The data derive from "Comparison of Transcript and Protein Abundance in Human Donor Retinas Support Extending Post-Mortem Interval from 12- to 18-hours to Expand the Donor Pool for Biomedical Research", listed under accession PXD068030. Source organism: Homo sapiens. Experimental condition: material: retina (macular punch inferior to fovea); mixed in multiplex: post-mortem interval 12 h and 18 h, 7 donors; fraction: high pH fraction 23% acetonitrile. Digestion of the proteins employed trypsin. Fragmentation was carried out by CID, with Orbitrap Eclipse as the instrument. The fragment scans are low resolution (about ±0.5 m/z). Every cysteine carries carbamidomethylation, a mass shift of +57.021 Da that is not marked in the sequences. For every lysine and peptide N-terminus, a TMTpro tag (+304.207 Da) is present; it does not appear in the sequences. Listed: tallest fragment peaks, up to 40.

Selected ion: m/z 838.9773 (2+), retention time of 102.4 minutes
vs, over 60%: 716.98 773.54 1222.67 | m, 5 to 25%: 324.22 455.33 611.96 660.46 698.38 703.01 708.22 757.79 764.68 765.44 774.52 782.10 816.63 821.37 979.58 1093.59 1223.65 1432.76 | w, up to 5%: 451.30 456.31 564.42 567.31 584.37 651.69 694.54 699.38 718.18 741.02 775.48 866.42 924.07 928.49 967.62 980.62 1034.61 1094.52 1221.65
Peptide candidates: {"LMTDTINEPILL": "confident, 99%"}
Mods: only the fixed ones; Chemical formula: C69[13C]7H130N14[15N]2O23S; Precursor error: +0.6 ppm; Bonds covered: 6 of 11; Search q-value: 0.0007; Protein match: Asparagine--tRNA ligase, cytoplasmic (NARS1, O43776); Termini: one end was not made by the enzyme
Peak labels: y4 = 455.33 | y5 = 584.37 | y6 = 698.38 | b4 = 765.44 | b5 = 866.42 | b6 = 979.58 | b7 = 1093.59 | b8 = 1222.67 | b10 = 1432.76 | y5-NH3 = 567.31 | y4 iso1 = 456.31 | y6 iso1 = 699.38 | b6 iso1 = 980.62 | b7 iso1 = 1094.52 | b8 iso1 = 1223.65